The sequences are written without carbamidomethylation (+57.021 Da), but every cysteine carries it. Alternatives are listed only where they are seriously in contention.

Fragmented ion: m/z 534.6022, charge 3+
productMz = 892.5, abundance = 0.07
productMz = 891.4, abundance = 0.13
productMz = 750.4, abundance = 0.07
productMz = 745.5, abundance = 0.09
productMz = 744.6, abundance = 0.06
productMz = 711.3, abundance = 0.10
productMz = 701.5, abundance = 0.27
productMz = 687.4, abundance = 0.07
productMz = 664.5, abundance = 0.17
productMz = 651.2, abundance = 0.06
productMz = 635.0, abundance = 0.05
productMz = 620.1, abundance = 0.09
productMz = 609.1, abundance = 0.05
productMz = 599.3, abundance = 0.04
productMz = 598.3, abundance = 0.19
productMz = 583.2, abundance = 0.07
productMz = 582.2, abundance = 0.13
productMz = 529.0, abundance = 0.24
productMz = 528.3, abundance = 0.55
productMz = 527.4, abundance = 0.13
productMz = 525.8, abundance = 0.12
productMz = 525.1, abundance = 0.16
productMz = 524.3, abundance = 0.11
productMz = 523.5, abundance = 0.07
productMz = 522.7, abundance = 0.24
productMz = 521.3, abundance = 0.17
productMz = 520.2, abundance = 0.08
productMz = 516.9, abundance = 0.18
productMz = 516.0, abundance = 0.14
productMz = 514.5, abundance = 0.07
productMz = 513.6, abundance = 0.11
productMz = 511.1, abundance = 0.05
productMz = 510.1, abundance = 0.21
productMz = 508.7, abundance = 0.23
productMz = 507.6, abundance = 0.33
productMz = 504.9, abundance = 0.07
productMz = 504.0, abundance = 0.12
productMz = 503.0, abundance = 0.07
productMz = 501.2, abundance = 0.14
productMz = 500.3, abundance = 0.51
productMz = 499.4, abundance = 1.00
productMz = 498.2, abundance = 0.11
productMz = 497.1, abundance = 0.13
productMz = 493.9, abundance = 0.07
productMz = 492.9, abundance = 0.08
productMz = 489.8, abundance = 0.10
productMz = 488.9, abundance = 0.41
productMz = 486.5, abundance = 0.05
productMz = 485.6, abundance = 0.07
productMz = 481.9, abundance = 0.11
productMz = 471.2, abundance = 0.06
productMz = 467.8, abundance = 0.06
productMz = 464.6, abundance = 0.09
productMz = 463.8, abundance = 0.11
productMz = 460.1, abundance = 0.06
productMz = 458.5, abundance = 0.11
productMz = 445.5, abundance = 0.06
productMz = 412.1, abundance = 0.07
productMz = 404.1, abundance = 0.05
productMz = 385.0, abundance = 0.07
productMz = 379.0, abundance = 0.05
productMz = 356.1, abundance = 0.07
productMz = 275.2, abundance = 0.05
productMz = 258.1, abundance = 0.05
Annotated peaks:
mz,ion
275.2,y2 +QK
412.1,y3 +H
527.4,y4 +D
598.3,y5 +A
711.3,y6 +L
458.5,y8++ +FG
522.7,y9++ +E
701.5,y13++
497.1,y14+++ +S
687.4,b7
891.4,b9 +FG
503.0,b10++ +L
664.5,b13++ +ADH
510.1,y4-NH3
511.1,y4-NH3 13C
599.3,y5 13C
892.5,b9 13C
Match: LSGKGDEFGLADHQK (firm, 99%)
PTMs: none
Molecular formula: C69H108N20O24
Monoisotopic mass: 1600.7845 Da
Mass error: +0.1 ppm
Share of listed intensity explained: 24%
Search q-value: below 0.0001
Protein match: Aryl-sulfate sulfotransferase (B2M23_02440, A0AAC9QRS9)
Stretches of unproven order: G3-D6, F8-G9, Q14-K15

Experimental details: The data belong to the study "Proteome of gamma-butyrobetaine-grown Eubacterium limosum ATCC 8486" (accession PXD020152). In terms of species, the sample is from Eubacterium limosum. The sample: strain: ATCC 8486; genome: CP019962.1; material: cells; treatment: gamma-butyrobetaine as growth substrate; dose: 50 mM; medium: defined anaerobic low salt medium. The proteins underwent trypsin digestion. Acquired on Orbitrap Fusion. Low-resolution MS/MS; allow 0.5 m/z on fragment masses.